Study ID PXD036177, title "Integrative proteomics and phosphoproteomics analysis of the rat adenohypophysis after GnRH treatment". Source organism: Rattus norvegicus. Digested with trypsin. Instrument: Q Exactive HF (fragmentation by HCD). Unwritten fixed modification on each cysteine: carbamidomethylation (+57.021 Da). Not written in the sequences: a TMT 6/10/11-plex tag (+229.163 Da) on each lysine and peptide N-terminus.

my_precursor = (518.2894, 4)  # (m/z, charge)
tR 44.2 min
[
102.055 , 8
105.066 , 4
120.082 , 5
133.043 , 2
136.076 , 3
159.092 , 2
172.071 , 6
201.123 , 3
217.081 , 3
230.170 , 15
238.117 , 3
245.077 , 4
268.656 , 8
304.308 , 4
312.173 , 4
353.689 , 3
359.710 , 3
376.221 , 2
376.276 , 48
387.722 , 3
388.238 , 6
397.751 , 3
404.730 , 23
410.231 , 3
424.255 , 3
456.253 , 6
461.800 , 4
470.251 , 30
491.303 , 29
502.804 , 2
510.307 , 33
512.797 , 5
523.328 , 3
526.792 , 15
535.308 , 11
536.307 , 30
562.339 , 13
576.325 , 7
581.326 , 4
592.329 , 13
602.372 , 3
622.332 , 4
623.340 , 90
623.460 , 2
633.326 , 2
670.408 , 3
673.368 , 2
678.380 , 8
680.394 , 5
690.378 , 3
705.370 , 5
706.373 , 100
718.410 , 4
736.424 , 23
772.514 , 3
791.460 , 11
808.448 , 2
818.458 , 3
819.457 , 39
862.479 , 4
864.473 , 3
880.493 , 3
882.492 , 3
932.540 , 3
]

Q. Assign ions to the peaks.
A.
376.276 → y1 +K
491.303 → y2 +D
562.339 → y3 +A
581.326 → b3 +VDH
680.394 → b4 +V
808.448 → b5 +Q
404.730 → b5++
470.251 → b6++ +M
526.792 → b7++ +I
576.325 → b8++ +V
690.378 → b10++ +LD
673.368 → y4-H2O
623.340 → y9-NH3++
102.055 → imm E
230.170 → intact tag

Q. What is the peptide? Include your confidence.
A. VDHVQMIVLDEADK, 0.99